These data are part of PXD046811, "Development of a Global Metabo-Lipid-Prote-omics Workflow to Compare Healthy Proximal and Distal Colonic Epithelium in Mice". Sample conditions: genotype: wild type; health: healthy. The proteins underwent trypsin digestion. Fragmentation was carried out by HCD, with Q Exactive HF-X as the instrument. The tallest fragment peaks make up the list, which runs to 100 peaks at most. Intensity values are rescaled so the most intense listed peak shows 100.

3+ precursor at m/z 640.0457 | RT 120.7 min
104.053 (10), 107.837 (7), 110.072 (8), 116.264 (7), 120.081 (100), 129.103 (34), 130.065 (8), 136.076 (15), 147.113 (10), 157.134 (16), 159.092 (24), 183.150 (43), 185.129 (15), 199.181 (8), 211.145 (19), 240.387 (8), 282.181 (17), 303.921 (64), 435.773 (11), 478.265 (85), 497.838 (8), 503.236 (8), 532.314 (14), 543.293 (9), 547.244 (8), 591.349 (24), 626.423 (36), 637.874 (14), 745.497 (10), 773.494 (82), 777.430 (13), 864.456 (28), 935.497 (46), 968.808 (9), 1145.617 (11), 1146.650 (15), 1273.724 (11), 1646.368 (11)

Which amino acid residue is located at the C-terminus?
That is lysine (K).

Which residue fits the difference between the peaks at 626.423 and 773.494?
Here the gap is 147.071, a match for phenylalanine (F) with its residue mass of 147.068.

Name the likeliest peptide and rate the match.
KIALSLFPIASWLPAYK (prob. 99%)

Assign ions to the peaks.
* 120.081 = F immonium
* 478.265 = y4
* 773.494 = b7
* 935.497 = y8
* 183.150 = PI-CO internal
* 626.423 = b6
* 129.103 = y1-H2O
* 864.456 = y7
* 159.092 = W immonium
* 591.349 = y5
* 211.145 = PI internal
* 282.181 = PIA internal
* 157.134 = IA-CO internal
* 185.129 = IA internal
* 136.076 = Y immonium
* 777.430 = y6
* 1145.617 = y10
* 435.773 = b8^2
* 147.113 = y1
* 745.497 = a7